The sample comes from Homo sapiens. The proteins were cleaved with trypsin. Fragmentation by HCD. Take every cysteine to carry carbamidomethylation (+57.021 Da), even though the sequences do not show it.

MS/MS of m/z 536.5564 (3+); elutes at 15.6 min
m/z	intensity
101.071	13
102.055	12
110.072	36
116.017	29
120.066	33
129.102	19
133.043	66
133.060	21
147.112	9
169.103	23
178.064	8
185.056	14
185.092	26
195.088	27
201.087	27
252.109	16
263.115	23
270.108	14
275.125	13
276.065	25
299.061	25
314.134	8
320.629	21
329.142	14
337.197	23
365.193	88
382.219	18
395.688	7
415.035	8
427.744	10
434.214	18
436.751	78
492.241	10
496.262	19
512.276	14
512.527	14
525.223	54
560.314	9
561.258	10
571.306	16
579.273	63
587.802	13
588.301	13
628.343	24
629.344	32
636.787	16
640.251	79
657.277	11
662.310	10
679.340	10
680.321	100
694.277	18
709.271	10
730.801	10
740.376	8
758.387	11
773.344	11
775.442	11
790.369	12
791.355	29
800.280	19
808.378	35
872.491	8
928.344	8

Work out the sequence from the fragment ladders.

For precursor m/z 536.5564 and charge 3+: neutral mass 1606.647 Da.

The y ions, taken from the C-terminus, build up from water plus a proton (19.018):
y1 120.066: +101.048 = T
y? 492.241: +372.175 = tentatively W + W
y? 579.273: +87.032 = S
y? 680.321: +101.048 = T
y? 808.378: +128.057 = Q
Remaining mass between the last y ion and MH+: 799.28 = residues left unassigned

Starting from a proton (1.007), the b series reads from the N-terminus:
b2 195.088: +194.081 = maybe G + H; order not shown
b3 252.109: +57.021 = G
b4 365.193: +113.084 = L/I
b5 525.223: +160.030 = C(+57.02)
b6 640.251: +115.028 = D
b7 800.280: +160.029 = C(+57.02)
b8 928.344: +128.064 = Q

Putting the steps together: [194.081]GLCDCQTS[372.175]T. This is not a full sequence. Each L may be isoleucine.

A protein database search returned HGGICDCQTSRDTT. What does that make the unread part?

- HG: calculated 194.080, observed 194.081
- RDT: calculated 372.176, observed 372.175
Peptide mass: 1606.646 Da (calculated).

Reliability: almost certain, 99%
Assigned peaks:
120.066 y1 +T
492.241 y4 +RDT
579.273 y5 +S
680.321 y6 +T
808.378 y7 +Q
195.088 b2 +HG
252.109 b3 +G
365.193 b4 +I
525.223 b5 +C
263.115 b5^2
640.251 b6 +D
320.629 b6^2
800.280 b7 +C
928.344 b8 +Q
694.277 b12^2
102.055 y1-18
561.258 y5-18
662.310 y6-18
790.369 y7-18
791.355 y7-17
395.688 y7-18^2
337.197 a4
276.065 int. CD
101.071 imm. Q
110.072 imm. H
133.043 imm. C(cam)